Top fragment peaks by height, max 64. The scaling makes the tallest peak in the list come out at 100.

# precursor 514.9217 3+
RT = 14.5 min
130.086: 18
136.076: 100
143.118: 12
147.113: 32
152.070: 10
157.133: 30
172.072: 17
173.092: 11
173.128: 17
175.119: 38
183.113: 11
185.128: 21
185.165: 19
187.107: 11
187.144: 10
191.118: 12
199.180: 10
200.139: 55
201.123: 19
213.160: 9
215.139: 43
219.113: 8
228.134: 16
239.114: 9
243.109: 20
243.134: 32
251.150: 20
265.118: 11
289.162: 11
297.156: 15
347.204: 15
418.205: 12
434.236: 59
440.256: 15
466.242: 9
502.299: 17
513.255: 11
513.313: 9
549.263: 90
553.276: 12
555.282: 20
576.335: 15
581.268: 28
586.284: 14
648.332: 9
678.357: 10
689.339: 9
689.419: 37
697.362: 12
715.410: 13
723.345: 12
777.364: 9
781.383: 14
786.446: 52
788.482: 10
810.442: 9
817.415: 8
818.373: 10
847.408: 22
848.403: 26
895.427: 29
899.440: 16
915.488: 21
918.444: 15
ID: NIIHTSDNVDSATR
Est. probability: 0.99
Elemental formula: C62H103N21O25
Calculated mass: 1541.7434 Da
Mass error: -0.1 ppm
Matched intensity: 25%
Backbone bonds with an ion: 7 of 13
Neutral mass: 1541.743 Da
Labelled peaks: 175.119 y1; 200.139 a2; 228.134 b2; 347.204 y3; 434.236 y4; 549.263 y5; 648.332 y6; 781.383 b7; 895.427 b8
Probably co-isolated: IEANVGQAVK, 2+, precursor 514.79. Ions: 147.113 y1; 243.134 b2; 502.299 y5; 715.410 y7; 786.446 y8; 915.488 y9

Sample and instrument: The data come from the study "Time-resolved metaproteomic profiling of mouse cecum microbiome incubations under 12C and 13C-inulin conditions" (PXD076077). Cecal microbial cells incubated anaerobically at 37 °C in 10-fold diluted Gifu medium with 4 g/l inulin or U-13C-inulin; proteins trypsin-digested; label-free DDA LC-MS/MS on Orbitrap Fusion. The enzyme used for digestion was trypsin. Acquisition details: instrument Orbitrap Fusion, fragmentation HCD.